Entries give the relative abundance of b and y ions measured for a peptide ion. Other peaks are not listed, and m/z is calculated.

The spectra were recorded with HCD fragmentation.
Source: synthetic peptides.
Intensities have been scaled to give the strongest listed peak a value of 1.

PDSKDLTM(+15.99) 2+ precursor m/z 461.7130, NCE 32
166.053 <1.00> "y1"
213.087 <0.27> "b2"
267.101 <0.18> "y2"
300.119 <0.08> "b3"
379.190 <0.04> "b7 2+"
380.185 <0.03> "y3"
428.214 <0.06> "b4"
543.241 <0.10> "b5"
623.307 <0.04> "y5"
656.325 <0.07> "b6"
710.339 <0.17> "y6"
757.373 <0.16> "b7"
825.366 <0.38> "y7"

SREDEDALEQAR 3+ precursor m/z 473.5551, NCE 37
175.119 <0.21> "y1"
244.140 <0.05> "b2"
246.156 <0.11> "y2"
308.674 <0.01> "y5 2+"
309.130 <0.02> "b5 2+"
366.643 <0.01> "b6 2+"
373.183 <0.03> "b3"
374.215 <0.36> "y3"
488.210 <0.28> "b4"
503.257 <0.86> "y4"
616.341 <0.31> "y5"
617.253 <0.15> "b5"
687.378 <0.07> "y6"
732.279 <1.00> "b6"
802.405 <0.02> "y7"
803.317 <0.35> "b7"
916.401 <0.03> "b8"

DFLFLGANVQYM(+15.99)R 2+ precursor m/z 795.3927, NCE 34
175.119 <0.09> "y1"
263.103 <1.00> "b2"
322.154 <0.04> "y2"
376.187 <0.73> "b3"
485.218 <0.09> "y3"
523.255 <0.10> "b4"
613.276 <0.11> "y4"
712.345 <0.06> "y5"
826.388 <0.10> "y6"
897.425 <0.08> "y7"
954.446 <0.52> "y8"
1067.530 <0.26> "y9"
1214.599 <0.10> "y10"

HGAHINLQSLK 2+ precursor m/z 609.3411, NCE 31
147.113 <0.71> "y1"
195.088 <1.00> "b2"
260.197 <0.32> "y2"
266.125 <0.68> "b3"
315.659 <0.39> "b6 2+"
347.229 <0.68> "y3"
372.201 <0.39> "b7 2+"
403.184 <0.40> "b4"
436.230 <0.71> "b8 2+"
475.287 <0.23> "y4"
476.782 <0.32> "y8 2+"
479.746 <0.83> "b9 2+"
512.301 <0.16> "y9 2+"
516.268 <0.42> "b5"
536.288 <0.03> "b10 2+"
540.812 <0.95> "y10 2+"
588.372 <0.19> "y5"
630.311 <0.29> "b6"
702.414 <0.55> "y6"
743.395 <0.43> "b7"
815.499 <0.49> "y7"
871.453 <0.31> "b8"
952.557 <0.62> "y8"
958.485 <0.31> "b9"
1023.595 <0.42> "y9"
1071.569 <0.19> "b10"
1080.616 <0.55> "y10"

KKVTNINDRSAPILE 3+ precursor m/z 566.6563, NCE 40
129.102 <0.43> "b2 2+"
148.060 <1.00> "y1"
257.197 <0.16> "b2"
261.145 <0.49> "y2"
356.266 <0.13> "b3"
457.313 <0.04> "b4"
471.281 <0.02> "y4"
535.309 <0.03> "b9 2+"
571.356 <0.03> "b5"
578.825 <0.07> "b10 2+"
614.344 <0.79> "b11 2+"
662.870 <0.37> "b12 2+"
684.440 <0.02> "b6"
719.412 <0.26> "b13 2+"
775.954 <0.02> "b14 2+"
913.510 <0.02> "b8"
1227.680 <0.04> "b11"

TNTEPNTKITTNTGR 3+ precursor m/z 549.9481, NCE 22
216.098 <0.31> "b2"
317.146 <0.06> "b3"
325.167 <0.02> "y6 2+"
446.188 <0.08> "b4"
447.231 <0.04> "y4"
500.259 <0.04> "b9 2+"
548.279 <0.10> "y5"
601.828 <0.84> "y11 2+"
649.326 <0.12> "y6"
666.349 <0.20> "y12 2+"
716.873 <1.00> "y13 2+"
762.410 <0.04> "y7"
773.895 <0.10> "y14 2+"

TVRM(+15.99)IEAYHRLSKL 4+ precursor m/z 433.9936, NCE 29
132.102 <0.17> "y1"
179.116 <0.04> "b3 2+"
201.123 <0.23> "b2"
252.634 <0.22> "b4 2+"
260.197 <0.10> "y2"
306.184 <0.02> "y7 3+"
308.711 <0.01> "y5 2+"
309.176 <0.05> "b5 2+"
329.863 <0.04> "y8 3+"
347.229 <0.05> "y3"
357.224 <0.14> "b3"
373.697 <0.05> "b6 2+"
377.240 <0.31> "y6 2+"
458.772 <0.32> "y7 2+"
460.313 <0.03> "y4"
491.926 <0.03> "b12 3+"
494.290 <1.00> "y8 2+"
504.260 <0.28> "b4"
511.617 <0.99> "y12 3+"
534.624 <0.09> "b13 3+"
544.640 <0.54> "y13 3+"
558.812 <0.47> "y9 2+"
615.354 <0.06> "y10 2+"
616.414 <0.13> "y5"
617.344 <0.20> "b5"
637.327 <0.04> "b10 2+"
688.871 <0.02> "y11 2+"
737.385 <0.02> "b12 2+"
746.387 <0.05> "b6"
753.473 <0.18> "y6"
817.424 <0.02> "b7"
916.536 <0.06> "y7"
987.573 <0.02> "y8"

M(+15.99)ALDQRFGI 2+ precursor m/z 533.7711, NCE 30
132.102 <0.10> "y1"
189.123 <0.10> "y2"
219.080 <0.07> "b2"
332.164 <0.14> "b3"
336.192 <0.03> "y3"
366.179 <0.07> "b6 2+"
439.713 <0.07> "b7 2+"
447.191 <0.07> "b4"
468.224 <0.17> "b8 2+"
492.293 <0.17> "y4"
620.352 <1.00> "y5"
731.350 <0.07> "b6"
735.378 <0.52> "y6"
878.419 <0.03> "b7"
935.440 <0.10> "b8"

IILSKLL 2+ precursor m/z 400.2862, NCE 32
132.102 <0.10> "y1"
227.175 <1.00> "b2"
245.186 <0.18> "y2"
373.281 <0.88> "y3"
460.313 <0.92> "y4"
555.386 <0.55> "b5"
573.397 <0.98> "y5"
668.471 <0.05> "b6"
686.481 <0.25> "y6"

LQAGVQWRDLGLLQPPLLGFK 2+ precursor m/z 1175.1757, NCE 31
147.113 <0.02> "y1"
242.150 <0.05> "b2"
294.181 <0.05> "y2"
351.203 <0.16> "y3"
464.287 <0.14> "y4"
669.370 <0.05> "b12 2+"
674.424 <0.07> "y6"
771.476 <1.00> "y7"
789.941 <0.07> "b14 2+"
838.468 <0.02> "b15 2+"
899.535 <0.05> "y8"
1012.619 <0.05> "y9"
1054.543 <0.09> "b9"
1167.627 <0.05> "b10"
1182.724 <0.02> "y11"
1295.809 <0.02> "y12"
1337.732 <0.07> "b12"
1450.817 <0.12> "b13"
1578.875 <0.49> "b14"